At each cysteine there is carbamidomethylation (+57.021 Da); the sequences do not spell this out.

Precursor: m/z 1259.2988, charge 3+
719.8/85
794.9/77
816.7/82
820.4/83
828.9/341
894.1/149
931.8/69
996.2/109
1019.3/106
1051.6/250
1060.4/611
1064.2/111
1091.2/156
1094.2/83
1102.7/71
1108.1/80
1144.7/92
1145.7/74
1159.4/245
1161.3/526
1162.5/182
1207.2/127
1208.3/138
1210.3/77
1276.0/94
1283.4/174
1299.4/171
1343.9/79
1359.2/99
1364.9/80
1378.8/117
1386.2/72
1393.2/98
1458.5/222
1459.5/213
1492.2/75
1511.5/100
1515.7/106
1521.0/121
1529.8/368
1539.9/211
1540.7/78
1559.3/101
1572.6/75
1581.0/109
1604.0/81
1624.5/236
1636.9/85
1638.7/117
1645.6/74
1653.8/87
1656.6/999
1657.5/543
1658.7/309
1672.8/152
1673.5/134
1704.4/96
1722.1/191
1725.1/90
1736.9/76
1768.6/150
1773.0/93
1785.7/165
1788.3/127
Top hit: SPDVAPQSKPEAPAASVAASEEPTPTVAASDVSQAVVSK
P(correct): 0.90
Alternatives: none close
Mass error: -1.4 ppm
Explained intensity: 55%
Cleavages seen: 14 of 38
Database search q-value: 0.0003
Protein: Uncharacterized protein (KP509_34G020300, A0A8T2QHW0)
Precursor neutral mass: 3774.875 Da
Residues the ladder does not order: S1-A5, P6-A12, P13-V17, A18-S20, P23-T24, T26-V27, S30-V32, S33-A35, V37-K39
Ions assigned: 1019.3 [y10] | 1161.3 [y12] | 1458.5 [y15] | 1656.6 [y17] | 828.9 [y17++] | 1785.7 [y18] | 1653.8 [y34++] | 1102.7 [y34+++] | 1207.2 [b12] | 816.7 [b17++] | 931.8 [b20++] | 996.2 [b21++] | 1060.4 [b22++] | 1208.3 [b25++] | 1343.9 [b28++] | 1529.8 [b32++] | 1672.8 [b35++] | 1722.1 [b36++] | 1638.7 [y17-H2O] | 1159.4 [b24++ or y36+++] | 1162.5 [y12 iso1] | 1459.5 [y15 iso1] | 1657.5 [y17 iso1]

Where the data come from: Species of origin: Ceratopteris richardii. Sample conditions: run type: fraction series; material: frond extract; extract: native extract, size exclusion chromatography. The peptides come from proteins digested with trypsin. Mass spectrometer used: Orbitrap Fusion. The fragment scans are low resolution (about ±0.5 m/z).